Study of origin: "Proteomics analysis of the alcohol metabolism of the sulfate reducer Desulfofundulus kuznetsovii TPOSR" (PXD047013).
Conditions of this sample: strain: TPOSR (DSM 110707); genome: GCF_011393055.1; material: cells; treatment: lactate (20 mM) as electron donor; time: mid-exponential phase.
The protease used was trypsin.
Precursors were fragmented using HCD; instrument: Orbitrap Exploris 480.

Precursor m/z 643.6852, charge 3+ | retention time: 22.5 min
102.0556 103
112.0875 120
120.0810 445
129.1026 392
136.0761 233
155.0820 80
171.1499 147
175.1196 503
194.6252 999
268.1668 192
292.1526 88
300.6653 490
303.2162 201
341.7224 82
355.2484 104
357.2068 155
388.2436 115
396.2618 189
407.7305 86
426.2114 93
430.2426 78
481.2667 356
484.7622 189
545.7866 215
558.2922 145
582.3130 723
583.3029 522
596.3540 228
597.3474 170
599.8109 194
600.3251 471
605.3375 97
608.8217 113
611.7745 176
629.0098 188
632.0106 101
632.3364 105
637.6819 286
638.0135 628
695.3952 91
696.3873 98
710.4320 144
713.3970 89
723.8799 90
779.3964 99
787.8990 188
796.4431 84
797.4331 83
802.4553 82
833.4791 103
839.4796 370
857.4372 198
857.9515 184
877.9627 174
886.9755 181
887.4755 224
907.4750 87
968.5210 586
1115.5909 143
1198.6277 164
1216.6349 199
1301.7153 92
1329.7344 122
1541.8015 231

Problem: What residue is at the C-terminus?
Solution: Arginine, i.e. R.

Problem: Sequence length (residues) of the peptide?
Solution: The peptide is 16 residues long.

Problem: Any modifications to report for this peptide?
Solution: Nope.

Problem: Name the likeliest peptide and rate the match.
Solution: VVRQNIEEFTLPDGRR
Posterior probability: 99%

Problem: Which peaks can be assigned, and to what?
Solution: 194.6252 = y3++, 582.3130 = y5-H2O, 638.0135 = parent-NH3+++, 968.5210 = b8, 583.3029 = y5-NH3, 175.1196 = y1, 300.6653 = y5++, 600.3251 = y5, 120.0810 = imm. F, 839.4796 = b7, 481.2667 = y8++, 637.6819 = parent-H2O+++, 1541.8015 = b13, 545.7866 = y9++, 1216.6349 = b10, 857.4372 = y14-NH3++, 599.8109 = b10-H2O++, 484.7622 = b8++, 787.8990 = y13++, 877.9627 = b15++, 597.3474 = b5, 1198.6277 = b10-H2O, 357.2068 = y6++, 171.1499 = a2, 558.2922 = b9++, 710.4320 = b6, 1115.5909 = b9, 1329.7344 = b11, 112.0875 = imm. R-NH3, 388.2436 = y3, 608.8217 = b10++, 355.2484 = b3, 102.0556 = imm. E, 779.3964 = y13-NH3++, 696.3873 = y6-NH3, 426.2114 = int. PDGR, 695.3952 = y6-H2O, 723.8799 = y12++, 713.3970 = y6, 292.1526 = y5-NH3++, 407.7305 = y7++, 796.4431 = y7-H2O, 797.4331 = y7-NH3

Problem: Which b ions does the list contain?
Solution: b3, b5, b6, b7, b8, b9, b10, b11, b13 and b15.

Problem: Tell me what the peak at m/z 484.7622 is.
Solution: Peak at m/z 484.7622, assigned b8++: the first 8 residues (VVRQNIEE), charge 2+.

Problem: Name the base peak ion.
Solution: The ion observed at m/z 194.6252 is y3++. It represents the last 3 residues (GRR), charge 2+.